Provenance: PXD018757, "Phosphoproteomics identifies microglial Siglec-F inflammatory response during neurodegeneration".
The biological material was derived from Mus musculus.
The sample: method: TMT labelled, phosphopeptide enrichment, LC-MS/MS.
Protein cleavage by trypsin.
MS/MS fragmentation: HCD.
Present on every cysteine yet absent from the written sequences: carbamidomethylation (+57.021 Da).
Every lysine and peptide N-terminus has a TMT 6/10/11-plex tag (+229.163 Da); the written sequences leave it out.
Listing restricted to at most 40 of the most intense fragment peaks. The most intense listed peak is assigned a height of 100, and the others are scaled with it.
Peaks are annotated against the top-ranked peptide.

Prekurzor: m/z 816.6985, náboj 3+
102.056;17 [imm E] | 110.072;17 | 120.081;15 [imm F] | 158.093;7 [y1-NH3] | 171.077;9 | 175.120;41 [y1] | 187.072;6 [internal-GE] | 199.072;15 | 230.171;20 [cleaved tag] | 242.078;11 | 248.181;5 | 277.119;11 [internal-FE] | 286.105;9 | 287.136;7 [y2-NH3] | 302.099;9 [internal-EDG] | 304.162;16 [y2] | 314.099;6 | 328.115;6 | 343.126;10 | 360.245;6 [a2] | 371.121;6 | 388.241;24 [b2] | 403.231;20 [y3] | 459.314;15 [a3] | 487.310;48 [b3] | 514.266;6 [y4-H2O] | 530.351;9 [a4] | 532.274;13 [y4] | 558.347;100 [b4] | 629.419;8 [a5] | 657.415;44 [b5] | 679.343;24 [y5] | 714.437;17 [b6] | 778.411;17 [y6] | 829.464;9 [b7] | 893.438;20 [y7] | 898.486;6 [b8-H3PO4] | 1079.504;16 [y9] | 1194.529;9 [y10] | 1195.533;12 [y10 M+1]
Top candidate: GTVAVGDS[+79.9663]EEDGEDVFEVER - 99%
Modifications: phosphorylation on S8
Precursor error: +6.4 ppm
Intensity explained: 86%
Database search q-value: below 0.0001
Protein: M-phase phosphoprotein 8 (Mphosph8, Q3TYA6)
Location: 44-63
Taxon: Mus musculus
Precursor neutral mass: 2447.074 Da
Order not shown by the fragments: G1-T2, S8-E10, G12-E13